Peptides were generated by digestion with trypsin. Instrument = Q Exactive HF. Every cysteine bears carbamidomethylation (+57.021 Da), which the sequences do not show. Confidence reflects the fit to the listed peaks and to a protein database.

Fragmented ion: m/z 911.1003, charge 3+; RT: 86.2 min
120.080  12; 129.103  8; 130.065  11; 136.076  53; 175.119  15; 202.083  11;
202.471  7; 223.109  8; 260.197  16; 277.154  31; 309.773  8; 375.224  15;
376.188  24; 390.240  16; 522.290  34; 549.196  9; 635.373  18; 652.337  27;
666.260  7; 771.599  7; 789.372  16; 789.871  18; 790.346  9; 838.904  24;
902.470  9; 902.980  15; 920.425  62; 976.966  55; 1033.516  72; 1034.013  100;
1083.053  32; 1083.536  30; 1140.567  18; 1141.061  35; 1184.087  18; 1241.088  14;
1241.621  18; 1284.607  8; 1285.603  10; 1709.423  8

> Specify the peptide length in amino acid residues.
24 residues.

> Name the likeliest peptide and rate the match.
YSNSDVIIYVGCGERGNEMAEVLR (0.99)

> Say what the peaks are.
imm Y: 136.076
y_1: 175.119
internal SN: 202.083
a_2: 223.109
internal IY: 277.154
internal IIY: 390.240
b_5-H2O: 549.196
y_11++: 652.337
b_6: 666.260
y_14++: 789.372
y_14++ isotope: 789.871
y_15++: 838.904
y_16++: 920.425
y_17++: 976.966
y_18++: 1033.516
y_18++ isotope: 1034.013
y_19++: 1083.053
y_20++: 1140.567
y_20++ isotope: 1141.061
y_21++: 1184.087
y_22++: 1241.088
y_23++: 1284.607

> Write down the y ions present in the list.
y1, y11, y14, y15, y16, y17, y18, y19, y20, y21, y22 and y23.

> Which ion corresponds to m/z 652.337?
m/z 652.337 is y_11++: the last 11 residues (ERGNEMAEVLR), charge 2+.

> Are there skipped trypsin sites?
Missed after R15; count 1.

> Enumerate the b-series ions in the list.
b6.